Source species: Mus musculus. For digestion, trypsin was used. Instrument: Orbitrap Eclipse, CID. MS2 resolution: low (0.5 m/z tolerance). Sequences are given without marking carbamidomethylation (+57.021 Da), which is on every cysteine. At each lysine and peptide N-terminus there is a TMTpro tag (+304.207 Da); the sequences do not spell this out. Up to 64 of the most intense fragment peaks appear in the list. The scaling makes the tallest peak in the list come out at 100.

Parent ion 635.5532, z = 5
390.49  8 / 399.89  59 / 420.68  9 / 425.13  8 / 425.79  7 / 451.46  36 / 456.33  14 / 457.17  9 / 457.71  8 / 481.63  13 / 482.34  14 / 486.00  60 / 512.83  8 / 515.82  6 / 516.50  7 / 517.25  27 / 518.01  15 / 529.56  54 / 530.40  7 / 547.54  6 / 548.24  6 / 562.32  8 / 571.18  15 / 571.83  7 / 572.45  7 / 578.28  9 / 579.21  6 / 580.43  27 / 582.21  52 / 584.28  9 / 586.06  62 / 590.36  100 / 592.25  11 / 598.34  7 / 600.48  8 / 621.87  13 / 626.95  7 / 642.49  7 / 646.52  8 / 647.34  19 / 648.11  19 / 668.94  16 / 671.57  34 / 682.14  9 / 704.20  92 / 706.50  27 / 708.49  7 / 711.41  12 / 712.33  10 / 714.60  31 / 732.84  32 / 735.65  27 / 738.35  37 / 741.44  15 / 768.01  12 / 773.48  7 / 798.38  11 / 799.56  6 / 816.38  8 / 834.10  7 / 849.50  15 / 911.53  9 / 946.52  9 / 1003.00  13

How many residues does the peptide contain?
A total of 25 residues.

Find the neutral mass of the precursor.
Evaluating 5 × (m/z − 1.00728) gives 3172.730 Da.

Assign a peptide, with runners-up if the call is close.
- VTSEGALAEMLGADLQILSGDPHLK: confident

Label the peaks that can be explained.
451.46,y1
798.38,y4
399.89,y4++
486.00,y6++
529.56,y7++
586.06,y8++
642.49,y9++
706.50,y10++
571.18,y13+++
590.36,y14+++
671.57,y16+++
714.60,y17+++
738.35,y18+++
592.25,b3
849.50,b6
732.84,b12++
768.01,b13++
1003.00,b17++
816.38,b14-H2O++
799.56,y4 iso1

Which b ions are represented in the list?
b3, b6, b12, b13 and b17.

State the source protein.
Retinol-binding protein 3 (Rbp3, P49194), residues 973 to 997.

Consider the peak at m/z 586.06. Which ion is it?
The signal at m/z 586.06 is annotated y8++: the last 8 residues (LSGDPHLK), charge 2+.

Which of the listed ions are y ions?
y1, y4, y6, y7, y8, y9, y10, y13, y14, y16, y17 and y18.